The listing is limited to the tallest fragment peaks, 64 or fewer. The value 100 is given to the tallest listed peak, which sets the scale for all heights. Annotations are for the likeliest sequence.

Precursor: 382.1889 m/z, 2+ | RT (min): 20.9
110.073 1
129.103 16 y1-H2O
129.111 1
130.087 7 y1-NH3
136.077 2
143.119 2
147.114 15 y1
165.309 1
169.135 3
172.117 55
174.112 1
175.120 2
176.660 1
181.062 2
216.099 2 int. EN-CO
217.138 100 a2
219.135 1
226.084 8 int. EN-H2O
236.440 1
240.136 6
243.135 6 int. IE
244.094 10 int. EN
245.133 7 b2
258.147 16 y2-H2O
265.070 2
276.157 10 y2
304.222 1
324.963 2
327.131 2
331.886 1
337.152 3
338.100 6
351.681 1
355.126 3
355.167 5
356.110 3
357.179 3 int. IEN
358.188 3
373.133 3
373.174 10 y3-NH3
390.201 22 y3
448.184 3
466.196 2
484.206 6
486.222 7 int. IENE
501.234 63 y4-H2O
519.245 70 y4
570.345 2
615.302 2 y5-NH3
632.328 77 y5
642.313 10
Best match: MIENEK
Conf.: 0.50
Next best: MLENEK, probability 0.50
Neutral mass: 762.363 Da

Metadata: Species of origin: Homo sapiens. Enzyme used for proteolysis: trypsin. Precursor fragmentation: HCD.